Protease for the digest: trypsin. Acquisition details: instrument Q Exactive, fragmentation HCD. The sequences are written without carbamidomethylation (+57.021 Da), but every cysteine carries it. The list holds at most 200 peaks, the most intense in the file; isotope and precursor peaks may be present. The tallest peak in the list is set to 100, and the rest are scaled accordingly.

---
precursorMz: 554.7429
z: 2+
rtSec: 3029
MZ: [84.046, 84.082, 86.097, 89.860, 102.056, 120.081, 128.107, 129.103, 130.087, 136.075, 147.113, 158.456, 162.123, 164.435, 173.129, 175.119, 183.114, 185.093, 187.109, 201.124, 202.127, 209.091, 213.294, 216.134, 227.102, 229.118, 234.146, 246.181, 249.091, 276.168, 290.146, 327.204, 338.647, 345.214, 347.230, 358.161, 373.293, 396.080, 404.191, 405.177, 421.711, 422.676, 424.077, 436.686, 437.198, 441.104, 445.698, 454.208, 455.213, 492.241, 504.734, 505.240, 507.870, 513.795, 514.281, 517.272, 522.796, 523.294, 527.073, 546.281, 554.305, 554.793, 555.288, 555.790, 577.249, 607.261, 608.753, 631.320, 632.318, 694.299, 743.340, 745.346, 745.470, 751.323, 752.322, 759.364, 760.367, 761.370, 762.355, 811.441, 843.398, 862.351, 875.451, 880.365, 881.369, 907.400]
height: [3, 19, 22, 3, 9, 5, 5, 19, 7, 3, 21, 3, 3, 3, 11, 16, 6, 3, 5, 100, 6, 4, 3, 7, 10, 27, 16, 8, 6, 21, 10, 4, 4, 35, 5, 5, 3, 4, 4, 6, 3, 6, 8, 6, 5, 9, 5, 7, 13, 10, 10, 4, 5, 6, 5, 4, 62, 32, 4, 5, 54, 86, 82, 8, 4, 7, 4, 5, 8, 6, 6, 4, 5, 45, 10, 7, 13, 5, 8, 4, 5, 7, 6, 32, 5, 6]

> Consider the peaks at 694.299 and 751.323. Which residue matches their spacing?
Gap: 57.024 | Match: glycine (G) | Residue mass: 57.021

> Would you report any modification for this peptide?
Negative.

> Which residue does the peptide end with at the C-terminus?
Arginine (R).

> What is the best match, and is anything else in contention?
DLEGSDTDTR
Match confidence: 0.99

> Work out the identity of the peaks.
a(2) = 201.12 | y(7) = 751.32 | y(8) = 880.37 | b(2) = 229.12 | imm. L/I = 86.10 | y(2) = 276.17 | y(1) = 175.12 | y(7) iso1 = 752.32 | y(4) = 492.24 | imm. E = 102.06 | y(8)-H2O = 862.35 | a(2) iso1 = 202.13 | y(6) = 694.30 | y(8) iso1 = 881.37 | b(3) = 358.16 | y(6)-H2O²⁺ = 338.65 | imm. E-H2O = 84.05

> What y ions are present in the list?
y1, y2, y4, y6, y7 and y8.

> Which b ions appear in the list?
b2 and b3.